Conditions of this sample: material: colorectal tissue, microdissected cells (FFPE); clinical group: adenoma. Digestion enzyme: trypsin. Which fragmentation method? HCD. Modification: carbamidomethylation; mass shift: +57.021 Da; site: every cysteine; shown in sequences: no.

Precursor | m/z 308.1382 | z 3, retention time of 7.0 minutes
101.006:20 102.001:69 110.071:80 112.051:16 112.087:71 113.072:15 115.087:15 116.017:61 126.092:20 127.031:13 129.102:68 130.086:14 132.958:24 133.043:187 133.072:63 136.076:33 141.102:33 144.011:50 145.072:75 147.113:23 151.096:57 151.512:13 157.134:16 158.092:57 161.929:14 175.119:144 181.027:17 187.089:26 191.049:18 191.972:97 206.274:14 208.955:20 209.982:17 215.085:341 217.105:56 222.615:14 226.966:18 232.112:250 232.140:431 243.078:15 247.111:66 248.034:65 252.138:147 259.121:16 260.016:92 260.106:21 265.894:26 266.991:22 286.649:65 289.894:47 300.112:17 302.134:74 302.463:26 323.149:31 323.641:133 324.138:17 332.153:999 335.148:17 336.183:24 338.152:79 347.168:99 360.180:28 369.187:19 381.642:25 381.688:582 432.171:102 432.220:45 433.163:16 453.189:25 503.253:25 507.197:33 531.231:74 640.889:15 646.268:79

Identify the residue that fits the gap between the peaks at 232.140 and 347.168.
Measured gap 115.028 versus residue mass 115.027: a match to aspartate (D).

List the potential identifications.
CVCRDGR, probability 99%

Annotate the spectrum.
175.119: y1 | 232.140: y2 | 347.168: y3 | 252.138: y4²⁺ | 332.153: y5²⁺ | 381.688: y6²⁺ | 260.106: b2 | 158.092: y1-NH3 | 646.268: y5-NH3 | 323.149: y5-H2O²⁺ | 323.641: y5-NH3²⁺ | 133.043: a1 | 232.112: a2 | 302.134: precursor-H2O³⁺ | 302.463: precursor-NH3³⁺ | 531.231: int VCRD | 112.087: imm. R-NH3

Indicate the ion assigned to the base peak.
At m/z 332.153: y5²⁺, corresponding to the last 5 residues (CRDGR), charge 2+.

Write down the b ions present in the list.
b2.